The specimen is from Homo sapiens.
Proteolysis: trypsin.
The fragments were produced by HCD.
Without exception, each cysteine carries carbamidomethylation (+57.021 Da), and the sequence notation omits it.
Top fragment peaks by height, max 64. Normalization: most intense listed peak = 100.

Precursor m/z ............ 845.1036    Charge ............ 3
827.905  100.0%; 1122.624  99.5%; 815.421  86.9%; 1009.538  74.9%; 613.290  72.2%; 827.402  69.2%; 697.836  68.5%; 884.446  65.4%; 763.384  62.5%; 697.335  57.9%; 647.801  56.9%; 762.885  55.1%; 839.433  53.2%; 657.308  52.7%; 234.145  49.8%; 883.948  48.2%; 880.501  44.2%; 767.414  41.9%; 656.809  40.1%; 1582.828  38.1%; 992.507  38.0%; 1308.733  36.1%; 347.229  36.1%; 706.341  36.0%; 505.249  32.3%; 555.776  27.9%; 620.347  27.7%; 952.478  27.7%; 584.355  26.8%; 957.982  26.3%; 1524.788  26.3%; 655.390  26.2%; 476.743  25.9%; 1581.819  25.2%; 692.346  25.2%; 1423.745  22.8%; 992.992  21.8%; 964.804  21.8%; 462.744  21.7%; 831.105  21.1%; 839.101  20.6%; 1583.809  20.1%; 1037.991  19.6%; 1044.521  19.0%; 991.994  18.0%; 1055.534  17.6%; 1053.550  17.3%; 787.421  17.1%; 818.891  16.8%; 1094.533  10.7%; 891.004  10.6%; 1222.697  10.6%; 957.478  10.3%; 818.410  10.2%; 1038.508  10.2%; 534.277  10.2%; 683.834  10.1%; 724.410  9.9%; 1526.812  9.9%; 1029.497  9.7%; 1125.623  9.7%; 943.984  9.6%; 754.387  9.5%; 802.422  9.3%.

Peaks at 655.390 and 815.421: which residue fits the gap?
Peak-to-peak difference 160.031; matches cysteine (C) with carbamidomethylation, residue mass 160.031.

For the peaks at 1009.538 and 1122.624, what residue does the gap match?
The separation is 113.086, consistent with leucine or isoleucine (L/I) at residue mass 113.084.

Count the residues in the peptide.
Residues: 22.

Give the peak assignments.
y2 +SK (234.145), y3 +L (347.229), y5 +CI (620.347), y6 +F (767.414), y7 +L (880.501), y8 +E (1009.538), y9 +L (1122.624), y11 +SV (1308.733), y12 +D (1423.745), y14 +GT (1581.819), b5 (584.355), b6 +A (655.390), b7 +C (815.421), b8 +H (952.478), b8 2+ (476.743), b9 2+ +G (505.249), b10 2+ +T (555.776), b11 2+ +D (613.290), b12 2+ +S (656.809), b13 2+ +V (706.341), b14 2+ +L (762.885), b15 2+ +E (827.402), b16 2+ +L (883.948), b17 2+ +F (957.478), y8-NH3 (992.507), y13-NH3 2+ (754.387), b12-H2O 2+ (647.801), b13-H2O 2+ (697.335), b13-NH3 2+ (697.836), b15-H2O 2+ (818.410), b15-NH3 2+ (818.891), a7 (787.421), precursor-H2O 3+ (839.101), precursor-NH3 3+ (839.433), internal LFCI (534.277), b12 2+ iso1 (657.308), b14 2+ iso1 (763.384), b15 2+ iso1 (827.905), b16 2+ iso1 (884.446), y14 iso1 (1582.828)

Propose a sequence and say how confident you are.
  [Carbamyl]-TGRILACHGTDSVLELFCILSK, probability 99%